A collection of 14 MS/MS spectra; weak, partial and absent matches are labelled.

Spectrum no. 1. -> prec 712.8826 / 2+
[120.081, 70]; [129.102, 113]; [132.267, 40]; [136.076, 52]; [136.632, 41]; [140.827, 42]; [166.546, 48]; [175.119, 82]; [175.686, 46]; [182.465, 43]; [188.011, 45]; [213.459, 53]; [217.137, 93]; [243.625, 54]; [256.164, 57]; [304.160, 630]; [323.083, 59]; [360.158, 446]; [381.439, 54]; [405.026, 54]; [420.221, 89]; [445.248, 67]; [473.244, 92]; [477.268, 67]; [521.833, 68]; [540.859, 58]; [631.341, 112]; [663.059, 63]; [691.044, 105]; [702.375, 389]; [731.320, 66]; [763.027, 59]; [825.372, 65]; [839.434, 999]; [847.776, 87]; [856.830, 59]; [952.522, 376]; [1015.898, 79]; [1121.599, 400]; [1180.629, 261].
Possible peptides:
#1 MLDIIHAVIDER, probability 99%
Precursor mass error: +0.9 ppm
From protein: Propionyl-CoA carboxylase beta chain, mitochondrial (Pccb, Q99MN9)
Neutral mass: 1423.751 Da
Peak assignments:
m/z 175.12: y1
m/z 217.14: a2
m/z 304.16: y2
m/z 360.16: b3
m/z 420.22: y7++
m/z 445.25: a4
m/z 473.24: b4
m/z 631.34: y5
m/z 702.38: y6
m/z 839.43: y7
m/z 952.52: y8
m/z 1121.60: b10
m/z 1180.63: y10

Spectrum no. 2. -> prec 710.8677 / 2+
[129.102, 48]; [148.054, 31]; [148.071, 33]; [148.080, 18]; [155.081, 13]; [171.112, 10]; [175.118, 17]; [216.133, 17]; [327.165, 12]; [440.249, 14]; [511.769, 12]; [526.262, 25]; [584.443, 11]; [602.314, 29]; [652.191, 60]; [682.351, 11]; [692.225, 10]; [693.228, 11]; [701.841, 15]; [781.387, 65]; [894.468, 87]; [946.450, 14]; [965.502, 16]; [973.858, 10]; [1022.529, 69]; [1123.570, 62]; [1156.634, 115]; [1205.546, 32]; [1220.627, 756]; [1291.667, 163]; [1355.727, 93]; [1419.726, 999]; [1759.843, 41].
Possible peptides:
#1 GAAPTGAIETTM[+15.9949]KR as its M+1 isotope, probability 99%
From protein: T-cell-specific guanine nucleotide triphosphate-binding protein 1 (Tgtp1, Q62293)
Neutral mass: 1419.721 Da (M+1 peak)
Peak assignments:
m/z 175.12: y1
m/z 327.17: APTG internal
m/z 440.25: PTGAI internal
m/z 511.77: y9++
m/z 526.26: b7
m/z 781.39: y6
m/z 894.47: y7
m/z 965.50: y8
m/z 1022.53: y9
m/z 1123.57: y10
m/z 1156.63: y11-CH4SO
m/z 1220.63: y11
m/z 1291.67: y12
m/z 1419.73: p

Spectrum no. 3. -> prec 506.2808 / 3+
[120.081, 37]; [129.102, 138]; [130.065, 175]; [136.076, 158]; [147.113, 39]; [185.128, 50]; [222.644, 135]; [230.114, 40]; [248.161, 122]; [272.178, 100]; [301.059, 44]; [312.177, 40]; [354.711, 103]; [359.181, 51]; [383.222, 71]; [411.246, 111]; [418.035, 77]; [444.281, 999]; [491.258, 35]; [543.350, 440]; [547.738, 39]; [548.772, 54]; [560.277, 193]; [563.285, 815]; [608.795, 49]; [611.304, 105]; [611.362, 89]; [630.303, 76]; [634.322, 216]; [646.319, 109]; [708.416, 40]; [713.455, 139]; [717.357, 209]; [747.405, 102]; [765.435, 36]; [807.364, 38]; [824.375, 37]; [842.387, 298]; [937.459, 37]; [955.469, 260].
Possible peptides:
#1 EEEKLSSGIVPVTK as its M+1 isotope, probability 90%
From protein: Phostensin (Ppp1r18, Q8BQ30)
Neutral mass: 1515.821 Da (M+1 peak)
Peak assignments:
m/z 129.10: y1-H2O
m/z 147.11: y1
m/z 222.64: y4++
m/z 248.16: y2
m/z 272.18: y5++
m/z 444.28: y4
m/z 543.35: y5
m/z 611.30: b5-H2O
m/z 713.46: y7
m/z 842.39: b8-H2O
m/z 955.47: b9-H2O

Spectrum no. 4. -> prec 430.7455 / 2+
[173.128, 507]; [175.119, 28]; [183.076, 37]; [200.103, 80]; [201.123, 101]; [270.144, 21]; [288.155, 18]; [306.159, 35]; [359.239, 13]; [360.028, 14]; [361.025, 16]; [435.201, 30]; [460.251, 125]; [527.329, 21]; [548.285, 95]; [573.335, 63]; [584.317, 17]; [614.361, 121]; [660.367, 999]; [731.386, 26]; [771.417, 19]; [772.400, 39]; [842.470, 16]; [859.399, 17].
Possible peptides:
#1 SISIS[+27.9949]VAR, probability 85%
#2 anything else, probability 15%
Precursor mass error: +0.1 ppm
From protein: Keratin, type II cytoskeletal 1 (KRT1, P04264)
Neutral mass: 859.476 Da
Peak assignments:
m/z 173.13: a2
m/z 175.12: y1
m/z 201.12: b2
m/z 270.14: b3-H2O
m/z 288.16: b3
m/z 460.25: y4
m/z 573.34: y5
m/z 660.37: y6

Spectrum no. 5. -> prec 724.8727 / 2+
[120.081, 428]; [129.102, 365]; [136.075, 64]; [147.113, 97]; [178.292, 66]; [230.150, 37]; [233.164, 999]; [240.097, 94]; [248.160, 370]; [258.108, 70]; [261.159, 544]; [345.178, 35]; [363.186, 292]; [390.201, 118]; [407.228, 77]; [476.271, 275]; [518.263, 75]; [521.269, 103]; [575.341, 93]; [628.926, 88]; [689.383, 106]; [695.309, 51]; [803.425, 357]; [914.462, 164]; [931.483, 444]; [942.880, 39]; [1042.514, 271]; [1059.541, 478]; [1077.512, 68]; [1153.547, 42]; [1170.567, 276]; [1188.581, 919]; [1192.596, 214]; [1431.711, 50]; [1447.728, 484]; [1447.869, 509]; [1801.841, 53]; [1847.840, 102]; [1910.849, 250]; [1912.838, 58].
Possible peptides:
#1 FLEQQNNVLDTK, probability 75%
#2 anything else, probability 25%
Neutral mass: 1447.731 Da
Peak assignments:
m/z 120.08: immonium F
m/z 129.10: y1-H2O
m/z 147.11: y1
m/z 230.15: y2-H2O
m/z 233.16: a2
m/z 240.10: EQ-H2O internal
m/z 248.16: y2
m/z 258.11: EQ internal
m/z 261.16: b2
m/z 345.18: y3-H2O
m/z 363.19: y3
m/z 390.20: b3
m/z 476.27: y4
m/z 518.26: b4
m/z 521.27: y9-H2O++
m/z 575.34: y5
m/z 689.38: y6
m/z 803.43: y7
m/z 914.46: y8-NH3
m/z 931.48: y8
m/z 1042.51: y9-NH3
m/z 1059.54: y9
m/z 1170.57: y10-H2O
m/z 1188.58: y10

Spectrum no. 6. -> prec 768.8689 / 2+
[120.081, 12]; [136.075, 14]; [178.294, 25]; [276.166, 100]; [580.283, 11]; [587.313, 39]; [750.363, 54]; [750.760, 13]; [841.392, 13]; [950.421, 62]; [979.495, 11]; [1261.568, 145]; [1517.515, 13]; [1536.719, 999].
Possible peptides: unknown
Neutral mass: 1535.723 Da

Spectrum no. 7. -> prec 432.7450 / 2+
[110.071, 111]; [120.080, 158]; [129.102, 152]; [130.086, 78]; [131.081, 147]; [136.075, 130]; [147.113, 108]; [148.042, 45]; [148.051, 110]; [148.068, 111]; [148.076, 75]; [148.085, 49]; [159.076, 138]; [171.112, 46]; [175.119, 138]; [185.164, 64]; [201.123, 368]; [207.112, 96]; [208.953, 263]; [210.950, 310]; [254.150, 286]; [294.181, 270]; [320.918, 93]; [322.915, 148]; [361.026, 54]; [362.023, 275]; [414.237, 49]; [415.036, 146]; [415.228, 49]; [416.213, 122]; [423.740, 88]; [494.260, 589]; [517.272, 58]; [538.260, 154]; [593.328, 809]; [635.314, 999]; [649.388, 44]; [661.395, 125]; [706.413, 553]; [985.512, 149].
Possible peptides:
#1 GTLVAEFK, probability 99%
Precursor mass error: +0.2 ppm
From protein: T-cell surface antigen CD2 (Cd2, P08920)
Neutral mass: 863.475 Da
Peak assignments:
m/z 120.08: immonium F
m/z 129.10: y1-H2O
m/z 130.09: y1-NH3
m/z 131.08: a2
m/z 147.11: y1
m/z 159.08: b2
m/z 171.11: VA internal
m/z 254.15: b3-H2O
m/z 294.18: y2
m/z 423.74: p-H2O++
m/z 494.26: y4
m/z 593.33: y5
m/z 706.41: y6

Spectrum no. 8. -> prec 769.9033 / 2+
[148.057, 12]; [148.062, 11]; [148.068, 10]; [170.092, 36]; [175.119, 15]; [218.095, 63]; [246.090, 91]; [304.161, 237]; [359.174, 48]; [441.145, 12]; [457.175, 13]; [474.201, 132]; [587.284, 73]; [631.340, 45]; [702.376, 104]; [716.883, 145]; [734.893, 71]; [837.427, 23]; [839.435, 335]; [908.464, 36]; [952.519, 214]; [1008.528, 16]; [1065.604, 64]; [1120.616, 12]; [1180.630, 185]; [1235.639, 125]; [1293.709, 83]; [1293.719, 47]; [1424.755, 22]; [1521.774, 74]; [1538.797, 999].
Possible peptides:
#1 NMLDIIHAVIDER, probability 99%
Precursor mass error: -0.1 ppm
From protein: Propionyl-CoA carboxylase beta chain, mitochondrial (Pccb, Q99MN9)
Neutral mass: 1537.792 Da
Peak assignments:
m/z 175.12: y1
m/z 218.10: a2
m/z 246.09: b2
m/z 304.16: y2
m/z 359.17: b3
m/z 457.18: b4-NH3
m/z 474.20: b4
m/z 587.28: b5
m/z 631.34: y5
m/z 702.38: y6
m/z 837.43: b7
m/z 839.44: y7
m/z 908.46: b8
m/z 952.52: y8
m/z 1065.60: y9
m/z 1120.62: b10
m/z 1180.63: y10
m/z 1235.64: b11
m/z 1293.72: y11
m/z 1424.76: y12
m/z 1538.80: p

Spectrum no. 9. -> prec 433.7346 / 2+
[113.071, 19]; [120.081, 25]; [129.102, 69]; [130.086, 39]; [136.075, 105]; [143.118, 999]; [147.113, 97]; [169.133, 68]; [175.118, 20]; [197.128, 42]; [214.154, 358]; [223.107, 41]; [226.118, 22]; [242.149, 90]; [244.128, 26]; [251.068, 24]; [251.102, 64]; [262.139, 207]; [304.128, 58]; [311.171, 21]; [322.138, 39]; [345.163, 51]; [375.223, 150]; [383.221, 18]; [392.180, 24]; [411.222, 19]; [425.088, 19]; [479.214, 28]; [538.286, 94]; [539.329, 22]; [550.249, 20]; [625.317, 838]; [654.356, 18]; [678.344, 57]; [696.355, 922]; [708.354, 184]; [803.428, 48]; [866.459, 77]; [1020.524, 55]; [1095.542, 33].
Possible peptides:
#1 [+57.0215]-LASYLDK, probability 85%
#2 anything else, probability 15%
Precursor mass error: +0.1 ppm
Neutral mass: 865.455 Da
Peak assignments:
m/z 129.10: y1-H2O
m/z 130.09: y1-NH3
m/z 136.08: immonium Y
m/z 143.12: a1
m/z 147.11: y1
m/z 214.15: a2
m/z 223.11: SY-CO internal
m/z 242.15: b2
m/z 244.13: y2-H2O
m/z 251.10: SY internal
m/z 262.14: y2
m/z 304.13: ASY-H2O internal
m/z 311.17: b3-H2O
m/z 322.14: ASY internal
m/z 375.22: y3
m/z 392.18: YLD internal
m/z 479.21: SYLD internal
m/z 538.29: y4
m/z 625.32: y5
m/z 678.34: y6-H2O
m/z 696.36: y6
m/z 866.46: p

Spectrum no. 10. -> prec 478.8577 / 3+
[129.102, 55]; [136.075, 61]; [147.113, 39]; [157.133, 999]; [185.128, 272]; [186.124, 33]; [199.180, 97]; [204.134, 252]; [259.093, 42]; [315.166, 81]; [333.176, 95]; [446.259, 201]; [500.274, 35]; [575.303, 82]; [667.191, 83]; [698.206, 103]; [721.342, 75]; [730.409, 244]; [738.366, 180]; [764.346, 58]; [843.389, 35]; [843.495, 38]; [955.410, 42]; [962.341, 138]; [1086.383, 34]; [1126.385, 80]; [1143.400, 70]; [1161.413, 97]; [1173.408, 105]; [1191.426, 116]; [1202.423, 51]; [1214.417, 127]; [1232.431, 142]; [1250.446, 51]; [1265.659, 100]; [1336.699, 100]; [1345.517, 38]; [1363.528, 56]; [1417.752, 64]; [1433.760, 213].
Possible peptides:
#1 ALEESNYELEGK plus an iron(III) ion in place of three protons (+52.911 Da), site not determined, probability 90%
Neutral mass: 1433.551 Da
Peak assignments:
m/z 129.10: y1-H2O
m/z 136.08: immonium Y
m/z 147.11: y1
m/z 157.13: a2
m/z 185.13: b2
m/z 186.12: y2-H2O
m/z 204.13: y2
m/z 315.17: y3-H2O
m/z 333.18: y3
m/z 446.26: y4
m/z 575.30: y5
m/z 721.34: y6-NH3
m/z 738.37: y6
m/z 1232.43: y10-H2O
m/z 1250.45: y10
m/z 1345.52: y11-H2O
m/z 1363.53: y11

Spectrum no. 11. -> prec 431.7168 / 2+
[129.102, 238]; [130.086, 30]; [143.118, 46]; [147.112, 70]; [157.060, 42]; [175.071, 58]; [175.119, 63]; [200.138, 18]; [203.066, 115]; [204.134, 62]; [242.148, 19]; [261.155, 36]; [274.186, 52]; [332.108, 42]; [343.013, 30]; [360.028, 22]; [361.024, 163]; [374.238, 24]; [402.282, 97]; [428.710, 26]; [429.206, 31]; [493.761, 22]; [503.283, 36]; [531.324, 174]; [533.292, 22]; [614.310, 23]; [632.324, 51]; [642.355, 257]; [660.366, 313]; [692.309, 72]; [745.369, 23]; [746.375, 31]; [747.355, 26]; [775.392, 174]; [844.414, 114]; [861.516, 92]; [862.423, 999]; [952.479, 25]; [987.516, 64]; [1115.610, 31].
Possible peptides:
#1 SDEEKVR, probability 99%
Precursor mass error: -0.2 ppm
Neutral mass: 861.419 Da
Peak assignments:
m/z 175.07: a2
m/z 175.12: y1
m/z 203.07: b2
m/z 274.19: y2
m/z 332.11: b3
m/z 402.28: y3
m/z 531.32: y4
m/z 642.36: y5-H2O
m/z 660.37: y5
m/z 775.39: y6
m/z 862.42: p

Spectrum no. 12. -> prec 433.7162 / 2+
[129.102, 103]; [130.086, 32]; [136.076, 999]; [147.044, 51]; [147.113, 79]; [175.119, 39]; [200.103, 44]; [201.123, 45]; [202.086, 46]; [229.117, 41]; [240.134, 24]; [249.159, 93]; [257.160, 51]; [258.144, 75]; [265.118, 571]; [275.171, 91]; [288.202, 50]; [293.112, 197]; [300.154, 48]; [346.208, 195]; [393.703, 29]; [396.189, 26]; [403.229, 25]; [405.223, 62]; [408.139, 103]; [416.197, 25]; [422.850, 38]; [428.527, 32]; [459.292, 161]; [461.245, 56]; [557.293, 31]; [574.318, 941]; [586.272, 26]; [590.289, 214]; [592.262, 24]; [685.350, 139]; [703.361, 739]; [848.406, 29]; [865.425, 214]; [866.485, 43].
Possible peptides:
#1 YEDIAQK, probability 99%
Precursor mass error: -0.3 ppm
Neutral mass: 865.418 Da
Peak assignments:
m/z 129.10: y1-H2O
m/z 130.09: y1-NH3
m/z 136.08: immonium Y
m/z 147.11: y1
m/z 200.10: AQ internal
m/z 201.12: DI-CO internal
m/z 229.12: DI internal
m/z 257.16: y2-H2O
m/z 258.14: y2-NH3
m/z 265.12: a2
m/z 275.17: y2
m/z 293.11: b2
m/z 300.15: DIA internal
m/z 346.21: y3
m/z 408.14: b3
m/z 459.29: y4
m/z 557.29: y5-NH3
m/z 574.32: y5
m/z 592.26: b5
m/z 685.35: y6-H2O
m/z 703.36: y6

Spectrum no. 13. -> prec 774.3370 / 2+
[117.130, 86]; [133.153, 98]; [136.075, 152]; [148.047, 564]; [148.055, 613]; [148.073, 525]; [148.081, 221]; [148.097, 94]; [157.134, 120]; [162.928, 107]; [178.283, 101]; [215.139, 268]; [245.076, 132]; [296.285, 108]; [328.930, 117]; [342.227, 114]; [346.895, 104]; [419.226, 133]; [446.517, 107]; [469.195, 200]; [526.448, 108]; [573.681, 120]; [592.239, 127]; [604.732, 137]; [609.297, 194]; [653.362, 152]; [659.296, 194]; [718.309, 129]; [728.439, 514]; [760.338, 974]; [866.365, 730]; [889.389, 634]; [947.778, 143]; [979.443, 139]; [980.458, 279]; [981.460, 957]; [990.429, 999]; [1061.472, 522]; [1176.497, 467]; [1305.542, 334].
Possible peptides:
#1 ELEDATETAD[-18.0106]AMNR, probability 75%
#2 anything else, probability 25%
Neutral mass: 1546.659 Da
Peak assignments:
m/z 215.14: a2
m/z 469.20: b4-H2O
m/z 659.30: b6
m/z 760.34: y7
m/z 889.39: b8
m/z 990.43: y9
m/z 1061.47: y10
m/z 1176.50: y11
m/z 1305.54: y12

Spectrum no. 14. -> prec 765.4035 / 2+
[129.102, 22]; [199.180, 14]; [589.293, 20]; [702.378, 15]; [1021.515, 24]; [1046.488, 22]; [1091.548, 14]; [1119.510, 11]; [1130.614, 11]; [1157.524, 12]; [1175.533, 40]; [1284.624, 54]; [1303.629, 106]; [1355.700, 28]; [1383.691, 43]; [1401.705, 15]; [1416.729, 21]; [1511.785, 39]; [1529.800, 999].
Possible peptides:
#1 LLKEYQELMNVK with a sodium ion in place of a proton (+21.982 Da); the site is not settled, probability 90%
Neutral mass: 1528.792 Da
Peak assignments:
m/z 129.10: y1-H2O
m/z 199.18: a2
m/z 1046.49: y8
m/z 1157.52: y9-H2O
m/z 1175.53: y9
m/z 1284.62: b10
m/z 1303.63: y10
m/z 1355.70: a11
m/z 1383.69: b11
m/z 1529.80: p

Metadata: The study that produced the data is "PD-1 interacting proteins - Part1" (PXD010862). Sample: Mus musculus. The study identifies proteins interacting with the coinhibitory receptor PD-1 in primary mouse CD4+ effector T cells by affinity purification of endogenously Twin-Strep-tagged PD-1 followed by mass spectrometry. Cells from PD-1-OST knock-in mice and from wild-type control mice were left unstimulated or treated with pervanadate for 2, 5 or 15 min, in three independent biological replicates. The enzyme used for digestion was trypsin. Data were collected on Orbitrap Fusion Lumos. Where isotope peaks gave a fragment's charge, it was converted to its singly charged m/z.